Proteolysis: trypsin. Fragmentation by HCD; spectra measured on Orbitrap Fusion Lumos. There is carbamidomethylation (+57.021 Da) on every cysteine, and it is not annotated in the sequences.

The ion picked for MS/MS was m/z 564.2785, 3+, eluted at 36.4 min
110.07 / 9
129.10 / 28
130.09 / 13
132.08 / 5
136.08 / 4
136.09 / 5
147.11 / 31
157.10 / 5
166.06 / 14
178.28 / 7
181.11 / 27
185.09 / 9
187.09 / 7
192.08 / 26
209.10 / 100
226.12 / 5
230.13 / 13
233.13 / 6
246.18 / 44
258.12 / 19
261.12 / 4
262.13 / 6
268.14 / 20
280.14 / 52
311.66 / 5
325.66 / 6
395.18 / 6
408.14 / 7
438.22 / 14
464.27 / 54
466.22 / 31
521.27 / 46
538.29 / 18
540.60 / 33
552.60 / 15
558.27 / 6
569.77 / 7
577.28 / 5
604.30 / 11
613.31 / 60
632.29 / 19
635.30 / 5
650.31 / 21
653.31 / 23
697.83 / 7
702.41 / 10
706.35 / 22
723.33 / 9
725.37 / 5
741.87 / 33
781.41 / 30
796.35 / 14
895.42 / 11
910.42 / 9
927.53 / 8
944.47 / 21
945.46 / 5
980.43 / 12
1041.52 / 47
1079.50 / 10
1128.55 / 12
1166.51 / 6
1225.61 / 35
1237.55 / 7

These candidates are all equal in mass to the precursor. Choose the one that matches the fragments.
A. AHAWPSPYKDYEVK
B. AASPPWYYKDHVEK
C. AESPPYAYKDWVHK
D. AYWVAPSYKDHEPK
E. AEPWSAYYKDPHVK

Chosen: A (AHAWPSPYKDYEVK). How many b and y ions does each candidate match? 21 for A, 1 for B, 1 for C, 1 for D and 4 for E.

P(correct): 99%
Fragment matches: 147.11 -> y1, 246.18 -> y2, 538.29 -> y4, 653.31 -> y5, 781.41 -> y6, 944.47 -> y7, 1041.52 -> y8, 521.27 -> y8++, 1128.55 -> y9, 1225.61 -> y10, 613.31 -> y10++, 706.35 -> y11++, 741.87 -> y12++, 540.60 -> y13+++, 209.10 -> b2, 280.14 -> b3, 466.22 -> b4, 650.31 -> b6, 325.66 -> b6++, 910.42 -> b8, 577.28 -> b10++, 723.33 -> b12++, 129.10 -> y1-H2O, 130.09 -> y1-NH3, 635.30 -> y5-H2O, 604.30 -> y10-H2O++, 697.83 -> y11-NH3++, 262.13 -> b3-H2O, 632.29 -> b6-H2O, 181.11 -> a2, 438.22 -> a4, 558.27 -> precursor-H2O+++, 157.10 -> internal PS-CO, 185.09 -> internal PS, 230.13 -> internal AW-CO, 233.13 -> internal PY-CO, 258.12 -> internal AW, 261.12 -> internal PY, 395.18 -> internal HAW, 408.14 -> internal DYE, 796.35 -> internal PYKDYE, 110.07 -> immonium H, 136.08 -> immonium Y